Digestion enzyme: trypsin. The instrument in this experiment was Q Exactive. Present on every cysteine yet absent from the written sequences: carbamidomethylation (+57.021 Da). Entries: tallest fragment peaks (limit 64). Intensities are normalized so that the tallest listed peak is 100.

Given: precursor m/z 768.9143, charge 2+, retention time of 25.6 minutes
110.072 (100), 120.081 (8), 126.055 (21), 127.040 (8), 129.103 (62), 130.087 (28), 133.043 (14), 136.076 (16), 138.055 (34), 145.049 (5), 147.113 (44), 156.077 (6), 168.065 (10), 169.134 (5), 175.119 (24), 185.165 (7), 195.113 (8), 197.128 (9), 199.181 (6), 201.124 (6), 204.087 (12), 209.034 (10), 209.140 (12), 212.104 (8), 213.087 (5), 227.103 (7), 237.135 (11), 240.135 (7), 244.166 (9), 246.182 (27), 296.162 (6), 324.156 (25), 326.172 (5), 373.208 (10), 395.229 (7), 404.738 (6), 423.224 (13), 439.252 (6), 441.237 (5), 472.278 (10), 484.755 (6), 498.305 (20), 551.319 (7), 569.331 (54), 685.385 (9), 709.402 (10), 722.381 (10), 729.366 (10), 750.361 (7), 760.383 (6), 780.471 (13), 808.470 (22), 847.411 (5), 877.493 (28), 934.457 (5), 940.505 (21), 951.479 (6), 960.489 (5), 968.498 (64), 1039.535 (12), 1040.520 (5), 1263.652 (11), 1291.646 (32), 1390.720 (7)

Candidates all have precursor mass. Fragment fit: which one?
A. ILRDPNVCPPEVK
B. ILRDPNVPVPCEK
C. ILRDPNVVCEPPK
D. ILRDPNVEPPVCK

Choice A (ILRDPNVCPPEVK). Matched b and y fragment ions: 14 for A, 9 for B, 9 for C and 8 for D.

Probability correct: 0.99
Ions assigned: {"y(1)": 147.113, "y(2)": 246.182, "y(4)": 472.278, "y(5)": 569.331, "y(6)": 729.366, "y(9)": 1039.535, "b(4)": 498.305, "b(6)": 709.402, "b(7)": 808.470, "b(7)++": 404.738, "b(8)": 968.498, "b(8)++": 484.755, "b(11)": 1291.646, "b(12)": 1390.720, "y(1)-H2O": 129.103, "y(1)-NH3": 130.087, "y(5)-H2O": 551.319, "b(8)-NH3": 951.479, "a(2)": 199.181, "a(7)": 780.471, "a(8)": 940.505, "a(11)": 1263.652, "PPE internal": 324.156, "PEV internal": 326.172, "PPEV internal": 423.224, "immonium C(cam)": 133.043}